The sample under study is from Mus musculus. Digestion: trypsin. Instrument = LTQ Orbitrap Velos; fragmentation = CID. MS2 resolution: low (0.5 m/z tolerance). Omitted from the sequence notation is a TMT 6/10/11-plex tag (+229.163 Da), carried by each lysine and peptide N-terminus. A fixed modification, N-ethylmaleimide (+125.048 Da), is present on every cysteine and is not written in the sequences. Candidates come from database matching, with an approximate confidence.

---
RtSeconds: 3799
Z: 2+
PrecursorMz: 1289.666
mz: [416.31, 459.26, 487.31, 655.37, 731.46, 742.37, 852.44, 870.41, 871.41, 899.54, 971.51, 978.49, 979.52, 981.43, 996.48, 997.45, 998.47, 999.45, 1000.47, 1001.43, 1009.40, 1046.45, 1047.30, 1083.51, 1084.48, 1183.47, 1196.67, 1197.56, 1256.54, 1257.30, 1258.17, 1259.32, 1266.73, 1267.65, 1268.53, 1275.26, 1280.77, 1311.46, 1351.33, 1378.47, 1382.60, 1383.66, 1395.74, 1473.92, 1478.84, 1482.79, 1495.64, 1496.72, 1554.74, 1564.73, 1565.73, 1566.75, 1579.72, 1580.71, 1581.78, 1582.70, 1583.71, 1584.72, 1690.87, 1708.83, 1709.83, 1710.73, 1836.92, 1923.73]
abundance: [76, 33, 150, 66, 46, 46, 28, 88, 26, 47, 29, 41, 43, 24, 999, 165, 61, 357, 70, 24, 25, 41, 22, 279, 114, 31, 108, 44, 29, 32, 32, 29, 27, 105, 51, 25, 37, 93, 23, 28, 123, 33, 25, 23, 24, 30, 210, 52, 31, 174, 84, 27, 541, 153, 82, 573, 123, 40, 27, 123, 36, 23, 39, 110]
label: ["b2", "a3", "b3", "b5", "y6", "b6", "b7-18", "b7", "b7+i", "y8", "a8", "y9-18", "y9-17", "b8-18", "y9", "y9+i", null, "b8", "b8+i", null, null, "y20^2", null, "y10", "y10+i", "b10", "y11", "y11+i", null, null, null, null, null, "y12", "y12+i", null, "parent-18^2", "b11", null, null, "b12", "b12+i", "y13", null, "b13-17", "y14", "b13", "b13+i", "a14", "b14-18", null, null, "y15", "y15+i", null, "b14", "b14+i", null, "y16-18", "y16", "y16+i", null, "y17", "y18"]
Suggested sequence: DAAPASQEPSQALSPPAGLAEWR
Match confidence: 0.99
Lower-ranked matches: n/a
Mods: only the fixed ones | Elemental formula: C110[13C]4H177N30[15N]O37 | Calculated monoisotopic mass: 2577.3026 Da | Intensity explained: 90% | Order taken from the database: D1-A2, P4-A5, P16-A17, G18-R23